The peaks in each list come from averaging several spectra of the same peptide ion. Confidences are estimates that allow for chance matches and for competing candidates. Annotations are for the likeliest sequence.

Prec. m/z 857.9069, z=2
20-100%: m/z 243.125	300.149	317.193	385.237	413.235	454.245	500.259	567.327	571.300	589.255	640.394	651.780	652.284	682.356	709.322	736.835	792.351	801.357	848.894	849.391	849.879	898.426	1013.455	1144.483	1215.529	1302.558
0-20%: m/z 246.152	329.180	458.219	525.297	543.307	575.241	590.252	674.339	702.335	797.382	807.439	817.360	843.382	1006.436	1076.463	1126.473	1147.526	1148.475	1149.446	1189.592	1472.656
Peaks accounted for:
  243.125 b2
  246.152 y2
  300.149 b3
  317.193 y3
  329.180 int GISA
  385.237 a4
  413.235 b4
  454.245 y4
  500.259 b5
  543.307 a6
  567.327 y5
  571.300 b6
  651.780 y12++
  652.284 y12++ isotope
  674.339 a7
  682.356 y6
  702.335 b7
  736.835 y14++
  792.351 y15-H2O++
  797.382 y7
  801.357 y15++
  817.360 b8
  848.894 p-H2O++
  849.391 p-NH3++
  849.879 p-NH3++ isotope
  898.426 y8
  1013.455 y9
  1126.473 y10-H2O
  1144.483 y10
  1148.475 b11
  1215.529 y11
  1302.558 y12
  1472.656 y14
Sequence: IEGISAMDTDDLHAAR
Probability correct: 0.99
Mods: none
Formula: C70H115N21O27S
Calculated mass: 1713.7992 Da

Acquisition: Sample species: Zea mays. Fragmentation technique: CID.